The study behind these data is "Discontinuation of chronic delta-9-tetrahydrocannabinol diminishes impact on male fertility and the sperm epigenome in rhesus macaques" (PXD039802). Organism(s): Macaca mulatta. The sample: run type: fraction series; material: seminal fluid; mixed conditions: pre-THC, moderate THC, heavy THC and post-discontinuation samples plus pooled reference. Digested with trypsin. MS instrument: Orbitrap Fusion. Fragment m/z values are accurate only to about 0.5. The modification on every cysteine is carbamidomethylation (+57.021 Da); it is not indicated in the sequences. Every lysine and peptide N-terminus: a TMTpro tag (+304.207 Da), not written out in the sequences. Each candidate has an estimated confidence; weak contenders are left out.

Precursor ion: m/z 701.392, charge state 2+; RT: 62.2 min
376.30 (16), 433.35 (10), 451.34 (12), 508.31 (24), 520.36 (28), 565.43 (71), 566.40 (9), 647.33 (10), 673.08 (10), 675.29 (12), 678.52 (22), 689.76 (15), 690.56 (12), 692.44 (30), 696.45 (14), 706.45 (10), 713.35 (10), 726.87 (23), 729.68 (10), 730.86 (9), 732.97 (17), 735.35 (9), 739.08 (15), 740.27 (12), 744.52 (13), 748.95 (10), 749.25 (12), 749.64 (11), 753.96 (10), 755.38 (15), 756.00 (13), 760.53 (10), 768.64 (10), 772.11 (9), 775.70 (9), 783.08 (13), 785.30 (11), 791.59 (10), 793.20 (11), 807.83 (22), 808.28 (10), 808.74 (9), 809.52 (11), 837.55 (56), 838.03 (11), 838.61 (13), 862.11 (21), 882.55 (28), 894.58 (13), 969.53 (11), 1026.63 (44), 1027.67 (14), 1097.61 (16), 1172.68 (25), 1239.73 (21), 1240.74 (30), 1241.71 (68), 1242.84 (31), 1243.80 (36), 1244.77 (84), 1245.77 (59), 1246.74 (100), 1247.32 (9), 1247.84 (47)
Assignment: AGSWMGGK [near certain]
Calculated monoisotopic mass: 1400.7732 Da
Bond coverage: 7 of 7
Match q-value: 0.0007
Observed mass: 1400.769 Da
Order not fixed by the main ion series: none
Annotation: 376.30 = b1; 433.35 = b2; 451.34 = y1; 508.31 = y2; 520.36 = b3; 565.43 = y3; 566.40 = y3 13C; 692.44 = parent-H2O++; 696.45 = y4; 706.45 = b4; 809.52 = a5; 837.55 = b5; 882.55 = y5; 894.58 = b6; 969.53 = y6; 1026.63 = y7; 1027.67 = y7 13C